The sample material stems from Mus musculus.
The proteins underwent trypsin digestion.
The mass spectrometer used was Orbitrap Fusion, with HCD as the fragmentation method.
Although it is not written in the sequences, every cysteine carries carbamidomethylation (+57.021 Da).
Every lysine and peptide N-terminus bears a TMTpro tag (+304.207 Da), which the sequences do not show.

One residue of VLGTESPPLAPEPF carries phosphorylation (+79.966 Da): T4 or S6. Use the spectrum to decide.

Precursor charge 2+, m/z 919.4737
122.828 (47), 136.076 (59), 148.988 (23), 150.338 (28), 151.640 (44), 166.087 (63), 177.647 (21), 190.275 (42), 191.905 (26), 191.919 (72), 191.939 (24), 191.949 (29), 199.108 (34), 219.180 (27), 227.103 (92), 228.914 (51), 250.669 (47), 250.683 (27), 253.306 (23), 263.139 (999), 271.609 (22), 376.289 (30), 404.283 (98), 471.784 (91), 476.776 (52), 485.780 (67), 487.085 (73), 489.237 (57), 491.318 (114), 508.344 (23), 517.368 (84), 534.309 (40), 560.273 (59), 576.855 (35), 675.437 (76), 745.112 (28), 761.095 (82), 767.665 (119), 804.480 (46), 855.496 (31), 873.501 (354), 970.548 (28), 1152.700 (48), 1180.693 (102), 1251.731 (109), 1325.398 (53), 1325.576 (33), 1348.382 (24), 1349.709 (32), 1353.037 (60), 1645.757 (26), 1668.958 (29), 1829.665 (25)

The location is S6: VLGTES(ph)PPLAPEPF. Placement on S6 fits b4 at 675.437 and b5 at 804.480; placement on T4 does not.

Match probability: 99%
Peaks accounted for: 166.087 (y1); 263.139 (y2); 489.237 (y4); 560.273 (y5); 404.283 (b1); 517.368 (b2); 675.437 (b4); 804.480 (b5); 1349.709 (b10); 873.501 (b6-H3PO4); 970.548 (b7-H3PO4); 1180.693 (b9-H3PO4); 1251.731 (b10-H3PO4); 376.289 (a1); 199.108 (internal PE-CO); 227.103 (internal PE)